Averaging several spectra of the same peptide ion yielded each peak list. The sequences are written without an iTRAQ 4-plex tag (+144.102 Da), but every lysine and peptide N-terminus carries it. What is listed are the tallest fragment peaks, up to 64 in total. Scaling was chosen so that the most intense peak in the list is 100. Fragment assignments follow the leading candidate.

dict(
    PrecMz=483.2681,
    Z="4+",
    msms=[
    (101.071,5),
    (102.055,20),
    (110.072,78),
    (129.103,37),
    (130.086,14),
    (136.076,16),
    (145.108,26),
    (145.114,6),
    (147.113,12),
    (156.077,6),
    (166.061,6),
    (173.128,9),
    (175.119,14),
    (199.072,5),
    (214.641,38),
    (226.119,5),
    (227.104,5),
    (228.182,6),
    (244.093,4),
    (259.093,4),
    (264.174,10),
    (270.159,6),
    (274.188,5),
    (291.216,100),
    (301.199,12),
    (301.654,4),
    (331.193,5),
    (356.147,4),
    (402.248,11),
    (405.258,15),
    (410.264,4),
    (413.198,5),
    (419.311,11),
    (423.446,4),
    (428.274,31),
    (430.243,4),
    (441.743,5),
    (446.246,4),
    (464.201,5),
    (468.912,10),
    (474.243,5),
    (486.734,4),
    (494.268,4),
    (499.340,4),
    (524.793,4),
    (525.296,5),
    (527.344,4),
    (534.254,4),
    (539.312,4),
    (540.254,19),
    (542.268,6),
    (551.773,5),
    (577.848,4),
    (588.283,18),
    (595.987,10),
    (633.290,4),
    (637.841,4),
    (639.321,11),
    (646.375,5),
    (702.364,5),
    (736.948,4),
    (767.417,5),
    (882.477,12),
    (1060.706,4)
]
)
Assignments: 102.055 [E immonium], 110.072 [H immonium], 145.108 [whole tag], 214.641 [y2++], 227.104 [PE internal], 259.093 [EE internal], 264.174 [y3++], 274.188 [y1-NH3], 291.216 [y1], 356.147 [PEE internal], 410.264 [y2-H2O], 428.274 [y2], 441.743 [y6++], 524.793 [b6++], 527.344 [y3], 540.254 [b3], 577.848 [y7++], 637.841 [b8++], 639.321 [b4], 646.375 [y8++], 702.364 [b9++], 767.417 [y5-H2O], 882.477 [y6]
Assignment: HEEVHKPEEVHK
Assignment confidence: 99%
Close rivals: none found
Modified residues: only the fixed ones | Elemental formula: C77[13C]9H136N23[15N]3O24 | Calculated monoisotopic mass: 1929.0434 Da

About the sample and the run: In terms of species, the sample is from Plasmodium falciparum. Dissociation method: HCD.